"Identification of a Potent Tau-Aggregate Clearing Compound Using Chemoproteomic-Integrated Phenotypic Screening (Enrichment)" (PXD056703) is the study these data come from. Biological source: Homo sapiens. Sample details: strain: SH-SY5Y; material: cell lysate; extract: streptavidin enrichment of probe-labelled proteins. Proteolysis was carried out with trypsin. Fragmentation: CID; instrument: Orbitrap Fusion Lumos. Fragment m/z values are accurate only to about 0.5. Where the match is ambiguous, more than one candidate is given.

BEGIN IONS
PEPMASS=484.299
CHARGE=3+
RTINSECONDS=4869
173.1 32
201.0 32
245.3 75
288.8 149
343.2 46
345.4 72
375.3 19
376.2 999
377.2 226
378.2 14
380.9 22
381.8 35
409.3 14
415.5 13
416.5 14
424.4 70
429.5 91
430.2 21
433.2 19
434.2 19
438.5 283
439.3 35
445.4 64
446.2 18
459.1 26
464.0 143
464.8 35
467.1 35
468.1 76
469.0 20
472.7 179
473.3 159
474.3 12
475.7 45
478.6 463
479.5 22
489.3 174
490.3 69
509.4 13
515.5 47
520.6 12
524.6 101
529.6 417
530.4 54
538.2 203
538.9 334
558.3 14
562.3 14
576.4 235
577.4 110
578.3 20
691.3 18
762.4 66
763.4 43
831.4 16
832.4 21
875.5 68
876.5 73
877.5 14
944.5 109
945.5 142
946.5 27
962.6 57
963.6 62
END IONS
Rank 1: TPLHEIALSIK[+229.1629], 0.99
Modified residues: a TMT 6/10/11-plex tag on K11
Theoretical neutral mass: 1449.8758 Da
Share of listed intensity explained: 66%
Bonds covered: 5 of 10
From protein: ATP-dependent RNA helicase A (DHX9, Q08211)
Location: 796-806
Observed mass: 1449.875 Da
Assignments: 245.3 -> y2(2+); 288.8 -> y3(2+); 376.2 -> y1; 377.2 -> y1 M+1; 381.8 -> b7(2+); 429.5 -> b8-H2O(2+); 438.5 -> b8(2+); 472.7 -> b9-H2O(2+); 478.6 -> p-H2O(3+); 489.3 -> y2; 490.3 -> y2 M+1; 529.6 -> b10-H2O(2+); 538.2 -> b10(2+); 576.4 -> y3; 577.4 -> y3 M+1; 691.3 -> b6; 762.4 -> b7; 875.5 -> b8; 944.5 -> b9-H2O; 962.6 -> b9